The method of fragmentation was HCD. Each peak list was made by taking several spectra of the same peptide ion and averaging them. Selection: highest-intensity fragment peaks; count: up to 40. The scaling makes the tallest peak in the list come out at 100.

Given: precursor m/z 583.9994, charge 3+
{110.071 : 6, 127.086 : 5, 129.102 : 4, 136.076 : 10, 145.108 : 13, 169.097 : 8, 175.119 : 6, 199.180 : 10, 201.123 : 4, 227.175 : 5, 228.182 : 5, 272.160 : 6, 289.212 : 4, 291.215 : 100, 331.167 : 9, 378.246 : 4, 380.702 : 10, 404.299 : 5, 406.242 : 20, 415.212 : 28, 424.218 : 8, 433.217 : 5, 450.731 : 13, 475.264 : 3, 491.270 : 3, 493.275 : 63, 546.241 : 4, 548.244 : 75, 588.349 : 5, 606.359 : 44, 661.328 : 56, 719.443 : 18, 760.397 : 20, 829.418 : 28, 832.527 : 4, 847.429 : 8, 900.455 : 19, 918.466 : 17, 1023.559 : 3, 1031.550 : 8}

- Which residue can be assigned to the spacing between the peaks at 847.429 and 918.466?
  gap=71.037; residue=alanine (A); residue mass=71.037

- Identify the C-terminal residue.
  Lysine, K.

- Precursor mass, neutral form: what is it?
  Multiplying (m/z − 1.00728) by 3 gives a neutral mass of 1748.976 Da.

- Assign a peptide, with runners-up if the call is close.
  (itraq4)-SSNDLVSALLLSDK(itraq4) (99%)

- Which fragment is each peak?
  y1+ 291.215
b4+ 548.244
y3+ 493.275
b5+ 661.328
y4+ 606.359
internal DLVS 415.212
b7-H2O+ 829.418
y2+ 406.242
b6+ 760.397
b8-H2O+ 900.455
y5+ 719.443
b8+ 918.466
intact tag 145.108
internal LL-CO 199.180
b7+ 847.429
b9+ 1031.550
internal SAL 272.160
internal LL 227.175
b3+ 433.217
y4-H2O+ 588.349
internal LS 201.123
y6+ 832.527
y3-H2O+ 475.264

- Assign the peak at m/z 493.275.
  m/z 493.275 corresponds to y3+, i.e. the last 3 residues (SDK), charge 1+.